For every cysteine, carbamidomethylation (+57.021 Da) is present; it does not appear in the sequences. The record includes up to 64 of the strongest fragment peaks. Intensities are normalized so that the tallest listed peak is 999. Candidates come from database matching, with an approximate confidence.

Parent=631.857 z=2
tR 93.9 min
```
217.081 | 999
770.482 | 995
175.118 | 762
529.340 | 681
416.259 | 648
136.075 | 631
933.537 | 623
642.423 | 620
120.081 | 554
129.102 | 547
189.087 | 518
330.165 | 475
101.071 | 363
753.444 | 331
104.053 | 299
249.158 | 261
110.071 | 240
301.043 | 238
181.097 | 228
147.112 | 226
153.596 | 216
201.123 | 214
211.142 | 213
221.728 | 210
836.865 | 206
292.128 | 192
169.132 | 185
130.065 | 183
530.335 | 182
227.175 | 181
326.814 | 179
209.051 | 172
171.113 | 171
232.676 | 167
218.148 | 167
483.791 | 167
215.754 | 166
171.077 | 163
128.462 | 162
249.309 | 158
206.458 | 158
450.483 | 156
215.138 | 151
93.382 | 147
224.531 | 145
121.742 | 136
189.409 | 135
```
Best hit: TDLYQLLGAIR, probability 99%
Calculated monoisotopic mass: 1261.7030 Da
Intensity explained: 55%
Bonds covered: 7 of 10
Taxon: Nitrospira moscoviensis
Precursor neutral mass: 1261.699 Da
Stretches of unproven order: T1-D2, G8-I10
What each peak is: 175.118 y1+ | 416.259 y4+ | 529.340 y5+ | 642.423 y6+ | 770.482 y7+ | 933.537 y8+ | 217.081 b2+ | 330.165 b3+ | 753.444 y7-NH3+ | 189.087 a2+ | 171.113 internal-LG | 227.175 internal-LL | 292.128 internal-YQ | 101.071 imm Q | 136.075 imm Y

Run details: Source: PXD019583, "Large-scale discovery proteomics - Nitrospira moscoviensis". Organism of origin: Nitrospira moscoviensis. Recorded for this sample: run type: fraction series; strain: M-1; genome: NZ_CP011801.1; material: cells; medium: NOB mineral salts medium with nitrite; setting: membrane bioreactor, steady state; extract: soluble protein fraction, high pH reversed-phase fractionated; fraction: high pH fraction 7. Protein cleavage by trypsin. The experiment used Q Exactive as its mass spectrometer.